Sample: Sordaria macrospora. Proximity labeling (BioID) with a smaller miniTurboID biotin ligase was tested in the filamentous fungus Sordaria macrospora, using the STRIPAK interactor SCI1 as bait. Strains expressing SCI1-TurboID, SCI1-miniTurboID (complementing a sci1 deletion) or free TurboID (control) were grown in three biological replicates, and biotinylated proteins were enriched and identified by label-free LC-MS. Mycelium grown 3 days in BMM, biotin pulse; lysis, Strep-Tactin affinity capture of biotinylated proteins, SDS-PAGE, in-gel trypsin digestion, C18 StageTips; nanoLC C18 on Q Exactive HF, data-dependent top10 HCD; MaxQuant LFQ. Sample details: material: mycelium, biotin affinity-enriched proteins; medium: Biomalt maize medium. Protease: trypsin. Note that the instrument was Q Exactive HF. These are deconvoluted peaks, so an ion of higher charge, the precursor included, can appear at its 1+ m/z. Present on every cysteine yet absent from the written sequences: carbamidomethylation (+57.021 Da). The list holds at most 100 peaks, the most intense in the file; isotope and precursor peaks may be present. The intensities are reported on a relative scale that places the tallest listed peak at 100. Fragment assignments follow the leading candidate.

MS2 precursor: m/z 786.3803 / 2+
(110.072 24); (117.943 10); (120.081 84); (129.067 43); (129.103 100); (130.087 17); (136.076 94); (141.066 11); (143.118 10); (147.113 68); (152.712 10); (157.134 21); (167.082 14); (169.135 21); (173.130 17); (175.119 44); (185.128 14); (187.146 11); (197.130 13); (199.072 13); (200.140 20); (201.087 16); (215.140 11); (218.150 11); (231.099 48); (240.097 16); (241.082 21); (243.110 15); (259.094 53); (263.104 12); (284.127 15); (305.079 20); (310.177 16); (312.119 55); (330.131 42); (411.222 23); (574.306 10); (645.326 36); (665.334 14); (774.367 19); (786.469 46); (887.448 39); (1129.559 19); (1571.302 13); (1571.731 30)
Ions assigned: y1-H2O at 129.103 | y1-NH3 at 130.087 | immonium Y at 136.076 | y1 at 147.113 | int AL-CO at 157.134 | int AL at 185.128 | int EA at 201.087 | a2 at 231.099 | b2-H2O at 241.082 | int NQ at 243.110 | b2 at 259.094 | y2 at 310.177 | b3-H2O at 312.119 | b3 at 330.131 | y3 at 411.222 | y5 at 645.326 | y6 at 774.367 | y7 at 887.448 | y9 at 1129.559
Hits: {"EEALNQLEAYTYK": "99%"}
Modified residues: none | Elemental formula: C70H106N16O25 | Calculated monoisotopic mass: 1570.7515 Da | Backbone bonds with an ion: 9 of 12 | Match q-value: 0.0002 | From protein: Uncharacterized protein (SMACR_08187, A0A8S8ZLK3) | Position in protein: 687-699 | Species: Sordaria macrospora | Precursor neutral mass: 1570.746 Da | Order taken from the database: N5-Q6, A9-Y10